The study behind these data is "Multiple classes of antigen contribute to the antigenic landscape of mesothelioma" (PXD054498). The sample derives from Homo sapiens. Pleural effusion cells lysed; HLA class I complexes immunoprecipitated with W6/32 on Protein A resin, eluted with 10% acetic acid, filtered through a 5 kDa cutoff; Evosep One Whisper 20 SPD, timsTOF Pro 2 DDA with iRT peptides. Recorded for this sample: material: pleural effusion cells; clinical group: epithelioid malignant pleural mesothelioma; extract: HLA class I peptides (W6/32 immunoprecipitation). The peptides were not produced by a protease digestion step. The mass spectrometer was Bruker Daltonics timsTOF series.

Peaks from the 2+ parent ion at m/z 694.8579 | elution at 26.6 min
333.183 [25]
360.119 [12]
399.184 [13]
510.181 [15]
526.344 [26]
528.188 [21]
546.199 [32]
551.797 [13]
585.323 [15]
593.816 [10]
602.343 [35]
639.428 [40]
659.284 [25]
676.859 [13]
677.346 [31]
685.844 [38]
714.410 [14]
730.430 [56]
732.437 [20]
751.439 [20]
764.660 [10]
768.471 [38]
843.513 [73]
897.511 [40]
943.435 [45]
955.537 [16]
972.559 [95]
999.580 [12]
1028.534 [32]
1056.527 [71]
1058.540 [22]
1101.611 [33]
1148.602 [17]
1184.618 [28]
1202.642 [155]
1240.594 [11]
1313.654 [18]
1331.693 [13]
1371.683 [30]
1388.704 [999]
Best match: GETEELQRIKW [0.99]
Formula: C61H97N17O20 | Explained intensity: 79% | Bonds covered: 9 of 10 | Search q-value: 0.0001
Peaks accounted for:
730.430 y(5)
843.513 y(6)
972.559 y(7)
1101.611 y(8)
1202.642 y(9)
1331.693 y(10)
546.199 b(5)
659.284 b(6)
943.435 b(8)
1056.527 b(9)
1184.618 b(10)
955.537 y(7)-NH3
528.188 b(5)-H2O
1028.534 a(9)
685.844 precursor-H2O++
1388.704 precursor
526.344 QRIK internal